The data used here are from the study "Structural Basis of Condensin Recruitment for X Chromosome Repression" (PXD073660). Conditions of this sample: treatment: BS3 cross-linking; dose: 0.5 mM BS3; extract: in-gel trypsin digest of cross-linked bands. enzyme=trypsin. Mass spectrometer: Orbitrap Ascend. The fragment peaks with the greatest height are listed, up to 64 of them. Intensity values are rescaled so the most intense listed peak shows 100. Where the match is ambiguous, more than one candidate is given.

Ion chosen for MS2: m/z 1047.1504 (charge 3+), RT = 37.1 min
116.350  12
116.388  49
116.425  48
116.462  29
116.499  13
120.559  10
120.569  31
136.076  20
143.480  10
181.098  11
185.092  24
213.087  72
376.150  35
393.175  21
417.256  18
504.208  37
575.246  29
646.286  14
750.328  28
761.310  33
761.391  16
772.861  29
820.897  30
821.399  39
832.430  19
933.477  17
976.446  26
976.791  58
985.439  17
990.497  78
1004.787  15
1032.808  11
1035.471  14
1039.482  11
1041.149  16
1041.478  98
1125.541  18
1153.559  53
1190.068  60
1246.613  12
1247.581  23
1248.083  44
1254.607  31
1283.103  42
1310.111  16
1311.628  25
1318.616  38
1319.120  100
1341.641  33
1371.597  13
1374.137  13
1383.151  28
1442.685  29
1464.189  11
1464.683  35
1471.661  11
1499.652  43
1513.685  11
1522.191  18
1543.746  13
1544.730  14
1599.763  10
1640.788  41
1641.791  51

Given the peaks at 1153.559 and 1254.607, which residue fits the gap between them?
A gap of 101.048 fits threonine (T), residue mass 101.048.

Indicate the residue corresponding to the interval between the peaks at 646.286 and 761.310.
Peak-to-peak difference 115.024; matches aspartate (D), residue mass 115.027.

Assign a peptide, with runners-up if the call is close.
1. PDYQAADERPNNQPTTSTYGTANTENRK | near certain, 99%

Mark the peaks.
417.26 -> y3 | 761.39 -> y6 | 832.43 -> y7 | 933.48 -> y8 | 990.50 -> y9 | 1153.56 -> y10 | 1254.61 -> y11 | 1341.64 -> y12 | 1442.69 -> y13 | 1543.75 -> y14 | 1640.79 -> y15 | 820.90 -> y15^2 | 1125.54 -> y20^2 | 1190.07 -> y21^2 | 1247.58 -> y22^2 | 1283.10 -> y23^2 | 1318.62 -> y24^2 | 1464.19 -> y26^2 | 213.09 -> b2 | 376.15 -> b3 | 504.21 -> b4 | 575.25 -> b5 | 646.29 -> b6 | 761.31 -> b7 | 1371.60 -> b12 | 1499.65 -> b13 | 750.33 -> b13^2 | 1310.11 -> y24-NH3^2 | 1374.14 -> y25-NH3^2 | 185.09 -> a2 | 1471.66 -> a13 | 1041.15 -> prec-H2O^3 | 1041.48 -> prec-NH3^3 | 393.18 -> int. YGTA | 136.08 -> Imm-Y | 821.40 -> y15^2 iso1 | 1248.08 -> y22^2 iso1 | 1319.12 -> y24^2 iso1 | 1464.68 -> y26^2 iso1 | 1641.79 -> y15 iso1

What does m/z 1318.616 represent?
m/z 1318.616 corresponds to y24^2, i.e. the last 24 residues (AADERPNNQPTTSTYGTANTENRK), charge 2+.

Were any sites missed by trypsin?
The sequence shows 1: after R27.

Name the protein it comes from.
Condensin complex subunit dpy-26 (dpy-26, G5EGE9), residues 1096 to 1123.

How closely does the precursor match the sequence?
The theoretical m/z is 1047.1486, which gives an error of +1.8 ppm.